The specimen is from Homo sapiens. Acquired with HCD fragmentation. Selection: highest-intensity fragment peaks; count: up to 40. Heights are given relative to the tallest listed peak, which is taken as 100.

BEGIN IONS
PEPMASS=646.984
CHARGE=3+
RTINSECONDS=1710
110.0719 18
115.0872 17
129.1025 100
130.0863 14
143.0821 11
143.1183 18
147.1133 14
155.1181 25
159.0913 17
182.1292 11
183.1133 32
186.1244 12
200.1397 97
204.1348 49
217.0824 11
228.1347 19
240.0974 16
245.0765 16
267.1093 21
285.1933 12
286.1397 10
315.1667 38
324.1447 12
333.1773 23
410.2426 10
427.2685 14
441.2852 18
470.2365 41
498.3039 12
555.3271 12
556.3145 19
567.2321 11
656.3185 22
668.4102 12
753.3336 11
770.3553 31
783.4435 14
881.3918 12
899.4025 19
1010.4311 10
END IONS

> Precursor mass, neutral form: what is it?
M = (m/z − 1.00728) × 3 = 1937.930 Da.

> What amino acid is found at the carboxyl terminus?
Lysine, written K.

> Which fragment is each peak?
147.1133 (y1); 204.1348 (y2); 333.1773 (y3); 470.2365 (y4); 656.3185 (y5); 770.3553 (y6); 899.4025 (y7); 228.1347 (b2); 427.2685 (b4); 498.3039 (b5); 555.3271 (b6); 668.4102 (b7); 783.4435 (b8); 129.1025 (y1-H2O); 130.0863 (y1-NH3); 186.1244 (y2-H2O); 315.1667 (y3-H2O); 753.3336 (y6-NH3); 881.3918 (y7-H2O); 1010.4311 (y8-NH3); 410.2426 (b4-NH3); 200.1397 (a2); 115.0872 (internal-AA-CO); 143.0821 (internal-AA); 217.0824 (internal-DE-CO); 245.0765 (internal-DE); 267.1093 (internal-HE); 286.1397 (internal-GID); 324.1447 (internal-WH); 567.2321 (internal-ENWH); 110.0719 (immonium H); 159.0913 (immonium W)

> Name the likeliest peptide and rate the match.
1. [+42.0106]-GKKAAGIDEQENWHEGK	confident, 99%